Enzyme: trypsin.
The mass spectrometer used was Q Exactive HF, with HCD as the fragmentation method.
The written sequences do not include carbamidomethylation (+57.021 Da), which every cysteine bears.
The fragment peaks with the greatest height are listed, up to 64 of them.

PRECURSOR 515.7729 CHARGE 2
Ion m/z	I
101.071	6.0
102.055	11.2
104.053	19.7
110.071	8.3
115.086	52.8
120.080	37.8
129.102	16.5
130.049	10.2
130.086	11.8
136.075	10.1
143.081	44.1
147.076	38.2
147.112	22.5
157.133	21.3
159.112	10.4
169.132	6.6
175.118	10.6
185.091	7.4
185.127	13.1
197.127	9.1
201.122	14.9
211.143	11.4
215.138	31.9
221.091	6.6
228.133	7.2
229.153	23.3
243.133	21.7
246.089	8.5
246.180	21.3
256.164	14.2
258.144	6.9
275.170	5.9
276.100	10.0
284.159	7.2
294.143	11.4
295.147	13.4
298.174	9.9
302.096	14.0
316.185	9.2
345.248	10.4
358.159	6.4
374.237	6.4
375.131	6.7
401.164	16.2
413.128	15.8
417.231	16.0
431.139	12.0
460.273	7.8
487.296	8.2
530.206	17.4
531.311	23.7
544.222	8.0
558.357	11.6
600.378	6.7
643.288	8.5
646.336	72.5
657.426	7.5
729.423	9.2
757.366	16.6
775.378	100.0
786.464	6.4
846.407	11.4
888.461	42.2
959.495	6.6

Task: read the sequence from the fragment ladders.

The precursor m/z of 515.7729 at charge 2+ translates to a neutral mass of 1029.531 Da.

y-ion ladder, read starting at the C-terminus, from H2O plus a proton (19.018):
y1 147.112: +128.094 = K
y2 246.180: +99.068 = V
y3 345.248: +99.068 = V
y4 460.273: +115.025 = D
y5 531.311: +71.038 = A
y6 646.336: +115.025 = D
y7 775.378: +129.042 = E
y8 888.461: +113.083 = L/I
y9 959.495: +71.034 = A
Mass difference, last y ion to MH+: 71.04 = A

b ladder as read from the N-terminus, with a proton (1.007) as the base:
b2 143.081: +142.074 = possibly A + A
b3 256.164: +113.083 = L/I

Assigned peptide AALEDADVVK, theoretical mass 1029.534 Da. Caveat: nothing in these steps tells L from I.

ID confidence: very high, 99%
Annotation: imm E 102.055, a2 115.086, y1-H2O 129.102, y1-NH3 130.086, b2 143.081, y1 147.112, int AL-CO 157.133, int AL 185.127, int LE-CO 215.138, y2-NH3 229.153, int LE 243.133, y2 246.180, b3 256.164, int DAD 302.096, y3 345.248, int LED 358.159, int DADV 401.164, int EDAD 431.139, y4 460.273, y5 531.311, y6 646.336, y7-H2O 757.366, y7 775.378, y8 888.461, y9 959.495